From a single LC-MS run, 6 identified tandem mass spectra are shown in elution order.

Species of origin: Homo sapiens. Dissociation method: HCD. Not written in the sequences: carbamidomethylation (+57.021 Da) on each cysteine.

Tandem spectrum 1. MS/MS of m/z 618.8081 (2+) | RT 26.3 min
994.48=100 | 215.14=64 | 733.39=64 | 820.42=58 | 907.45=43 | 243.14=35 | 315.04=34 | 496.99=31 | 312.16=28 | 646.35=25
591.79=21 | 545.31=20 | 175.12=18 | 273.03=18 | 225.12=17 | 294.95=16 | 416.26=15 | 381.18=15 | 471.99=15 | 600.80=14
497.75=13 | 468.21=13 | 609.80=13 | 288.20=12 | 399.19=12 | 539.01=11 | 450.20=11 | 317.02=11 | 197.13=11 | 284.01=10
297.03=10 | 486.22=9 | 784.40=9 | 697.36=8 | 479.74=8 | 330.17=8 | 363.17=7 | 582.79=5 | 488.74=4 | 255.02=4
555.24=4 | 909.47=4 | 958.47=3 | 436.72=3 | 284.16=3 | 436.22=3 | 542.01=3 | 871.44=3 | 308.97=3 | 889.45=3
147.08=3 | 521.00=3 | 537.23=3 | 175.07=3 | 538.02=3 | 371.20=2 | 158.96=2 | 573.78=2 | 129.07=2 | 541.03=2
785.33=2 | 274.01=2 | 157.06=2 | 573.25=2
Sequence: ELSSSSTEQIR
ID confidence: high
Close rivals: n/a
Explained intensity: 63%
Taxon: Homo sapiens
Matched peaks:
- 147.08: internal-SS-CO
- 157.06: internal-SS-H2O
- 175.07: internal-SS
- 175.12: y1
- 215.14: a2
- 225.12: b2-H2O
- 243.14: b2
- 288.20: y2
- 312.16: b3-H2O
- 330.17: b3
- 399.19: b4-H2O
- 416.26: y3
- 486.22: b5-H2O
- 488.74: y9-H2O++
- 497.75: y9++
- 545.31: y4
- 573.25: b6-H2O
- 609.80: precursor-H2O++
- 646.35: y5
- 733.39: y6
- 820.42: y7
- 889.45: y8-H2O
- 907.45: y8
- 994.48: y9

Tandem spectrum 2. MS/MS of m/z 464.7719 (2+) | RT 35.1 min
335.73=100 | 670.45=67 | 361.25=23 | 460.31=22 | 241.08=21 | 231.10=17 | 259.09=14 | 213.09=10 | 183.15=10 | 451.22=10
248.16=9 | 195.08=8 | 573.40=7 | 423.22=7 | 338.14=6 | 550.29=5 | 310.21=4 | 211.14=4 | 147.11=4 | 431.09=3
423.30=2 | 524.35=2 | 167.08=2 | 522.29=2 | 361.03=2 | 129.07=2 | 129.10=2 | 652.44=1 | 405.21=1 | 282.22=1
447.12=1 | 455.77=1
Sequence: Q[Deamidated]EPIVLTK
ID confidence: high
Close rivals: n/a
Explained intensity: 90%
Taxon: Homo sapiens
Matched peaks:
- 129.10: y1-H2O
- 147.11: y1
- 183.15: internal-PI-CO
- 211.14: internal-PI
- 231.10: a2
- 241.08: b2-H2O
- 248.16: y2
- 259.09: b2
- 310.21: internal-PIV
- 335.73: y6++
- 338.14: b3-H2O
- 361.25: y3
- 423.30: internal-PIVL
- 451.22: b4-H2O
- 455.77: precursor-H2O++
- 460.31: y4
- 524.35: internal-PIVLT
- 550.29: b5-H2O
- 573.40: y5
- 652.44: y6-H2O
- 670.45: y6

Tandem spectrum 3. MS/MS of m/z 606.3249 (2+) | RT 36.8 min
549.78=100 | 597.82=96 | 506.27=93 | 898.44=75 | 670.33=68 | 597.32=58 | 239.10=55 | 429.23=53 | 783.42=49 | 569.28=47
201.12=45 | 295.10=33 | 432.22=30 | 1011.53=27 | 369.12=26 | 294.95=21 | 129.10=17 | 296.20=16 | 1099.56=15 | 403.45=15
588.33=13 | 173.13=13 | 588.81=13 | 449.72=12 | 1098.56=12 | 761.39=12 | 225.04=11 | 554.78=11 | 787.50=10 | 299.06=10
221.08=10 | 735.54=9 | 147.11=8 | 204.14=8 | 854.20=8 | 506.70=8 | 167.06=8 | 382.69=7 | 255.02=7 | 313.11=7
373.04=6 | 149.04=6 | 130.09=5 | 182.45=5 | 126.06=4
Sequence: LSLDLTHNNGK
ID confidence: high
Close rivals: n/a
Explained intensity: 73%
Taxon: Homo sapiens
Matched peaks:
- 129.10: y1-H2O
- 130.09: y1-NH3
- 147.11: y1
- 173.13: a2
- 201.12: b2
- 204.14: y2
- 296.20: b3-H2O
- 429.23: b4
- 432.22: y4
- 449.72: y8++
- 506.27: y9++
- 549.78: y10++
- 569.28: y5
- 597.32: precursor-H2O++
- 597.82: precursor-NH3++
- 670.33: y6
- 783.42: y7
- 898.44: y8
- 1011.53: y9
- 1098.56: y10
- 1099.56: y10 M+1

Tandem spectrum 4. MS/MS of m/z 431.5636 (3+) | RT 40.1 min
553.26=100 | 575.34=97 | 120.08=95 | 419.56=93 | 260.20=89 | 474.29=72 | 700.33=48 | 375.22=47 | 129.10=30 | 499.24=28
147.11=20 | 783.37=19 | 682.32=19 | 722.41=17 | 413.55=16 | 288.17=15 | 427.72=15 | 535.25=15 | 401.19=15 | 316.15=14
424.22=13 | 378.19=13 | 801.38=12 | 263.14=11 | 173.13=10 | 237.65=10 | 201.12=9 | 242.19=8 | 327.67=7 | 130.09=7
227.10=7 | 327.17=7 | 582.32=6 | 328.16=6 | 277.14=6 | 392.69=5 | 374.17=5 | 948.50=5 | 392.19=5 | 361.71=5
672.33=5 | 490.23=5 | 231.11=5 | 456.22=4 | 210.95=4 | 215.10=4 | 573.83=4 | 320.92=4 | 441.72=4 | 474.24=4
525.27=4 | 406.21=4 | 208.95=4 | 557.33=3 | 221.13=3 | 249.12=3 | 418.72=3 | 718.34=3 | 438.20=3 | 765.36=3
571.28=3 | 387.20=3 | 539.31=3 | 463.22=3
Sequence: Q[Deamidated]SKPEFTVDLK
ID confidence: high
Close rivals: n/a
Explained intensity: 72%
Taxon: Homo sapiens
Matched peaks:
- 120.08: immonium F
- 129.10: y1-H2O
- 130.09: y1-NH3
- 147.11: y1
- 173.13: internal-TV-CO
- 201.12: internal-TV
- 215.10: internal-VD
- 221.13: internal-FT-CO
- 227.10: internal-PE
- 231.11: internal-FT-H2O
- 237.65: y4++
- 242.19: y2-H2O
- 249.12: internal-FT
- 260.20: y2
- 277.14: b5-H2O++
- 288.17: y5++
- 316.15: internal-TVD
- 327.17: b3-H2O
- 361.71: y6++
- 374.17: internal-PEF
- 375.22: y3
- 401.19: b7-H2O++
- 424.22: b4-H2O
- 463.22: internal-FTVD
- 474.29: y4
- 553.26: b5-H2O
- 557.33: y5-H2O
- 571.28: b5
- 575.34: y5
- 582.32: y10++
- 700.33: b6-H2O
- 718.34: b6
- 722.41: y6
- 801.38: b7-H2O
- 948.50: y8

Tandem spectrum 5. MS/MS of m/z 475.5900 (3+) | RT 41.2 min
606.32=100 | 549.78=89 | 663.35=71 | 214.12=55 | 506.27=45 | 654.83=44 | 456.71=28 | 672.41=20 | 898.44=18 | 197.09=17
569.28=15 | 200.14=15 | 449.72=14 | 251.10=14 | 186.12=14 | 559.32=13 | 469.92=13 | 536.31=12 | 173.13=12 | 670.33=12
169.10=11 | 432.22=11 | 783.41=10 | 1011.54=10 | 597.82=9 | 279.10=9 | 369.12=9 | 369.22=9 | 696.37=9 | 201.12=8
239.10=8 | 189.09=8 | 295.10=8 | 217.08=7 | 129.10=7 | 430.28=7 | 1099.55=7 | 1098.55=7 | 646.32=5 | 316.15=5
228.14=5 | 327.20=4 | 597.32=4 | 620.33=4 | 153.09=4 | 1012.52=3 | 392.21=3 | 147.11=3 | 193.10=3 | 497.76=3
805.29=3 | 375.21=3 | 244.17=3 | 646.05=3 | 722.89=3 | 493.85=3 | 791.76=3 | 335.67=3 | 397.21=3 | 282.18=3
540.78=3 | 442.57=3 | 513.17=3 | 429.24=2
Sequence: VNLSLDLTHNNGK
ID confidence: high
Close rivals: n/a
Explained intensity: 74%
Taxon: Homo sapiens
Matched peaks:
- 129.10: y1-H2O
- 147.11: y1
- 173.13: internal-LS-CO
- 186.12: a2
- 197.09: b2-NH3
- 200.14: internal-NL-CO
- 201.12: internal-LS
- 214.12: b2
- 228.14: internal-NL
- 316.15: internal-SLD
- 327.20: b3
- 335.67: y6++
- 392.21: y7++
- 397.21: b4-NH3
- 429.24: internal-LSLD
- 432.22: y4
- 442.57: y12+++
- 449.72: y8++
- 469.92: precursor-NH3+++
- 497.76: y9-NH3++
- 506.27: y9++
- 540.78: y10-H2O++
- 549.78: y10++
- 569.28: y5
- 597.32: y11-H2O++
- 597.82: y11-NH3++
- 606.32: y11++
- 654.83: y12-NH3++
- 663.35: y12++
- 670.33: y6
- 783.41: y7
- 898.44: y8
- 1098.55: y10
- 1099.55: y10 M+1

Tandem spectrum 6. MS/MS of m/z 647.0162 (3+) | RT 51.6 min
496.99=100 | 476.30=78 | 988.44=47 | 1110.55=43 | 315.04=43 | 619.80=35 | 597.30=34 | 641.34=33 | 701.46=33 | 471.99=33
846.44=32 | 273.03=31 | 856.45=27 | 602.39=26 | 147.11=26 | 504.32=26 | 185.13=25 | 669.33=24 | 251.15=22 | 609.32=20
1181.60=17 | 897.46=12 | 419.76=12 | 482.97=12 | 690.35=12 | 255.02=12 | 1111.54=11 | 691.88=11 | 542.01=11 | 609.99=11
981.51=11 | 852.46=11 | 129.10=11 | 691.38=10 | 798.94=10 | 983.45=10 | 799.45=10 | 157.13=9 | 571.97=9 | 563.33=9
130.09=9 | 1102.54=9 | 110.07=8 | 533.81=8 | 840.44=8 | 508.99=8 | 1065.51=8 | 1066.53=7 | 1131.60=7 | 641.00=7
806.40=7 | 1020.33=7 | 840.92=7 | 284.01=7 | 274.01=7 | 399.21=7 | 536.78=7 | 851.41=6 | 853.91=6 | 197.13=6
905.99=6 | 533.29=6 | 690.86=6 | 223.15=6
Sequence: LNDSKWEDIHVITGALK
ID confidence: high
Close rivals: n/a
Explained intensity: 39%
Taxon: Homo sapiens
Matched peaks:
- 110.07: immonium H
- 129.10: y1-H2O
- 130.09: y1-NH3
- 147.11: y1
- 419.76: y8++
- 476.30: y9++
- 533.81: y10++
- 602.39: y6
- 609.32: y16+++
- 619.80: b10++
- 641.00: precursor-H2O+++
- 641.34: precursor-NH3+++
- 669.33: b11++
- 691.38: y12++
- 691.88: y12++ M+1
- 701.46: y7
- 798.94: y14++
- 840.44: b15++
- 856.45: y15++
- 988.44: b8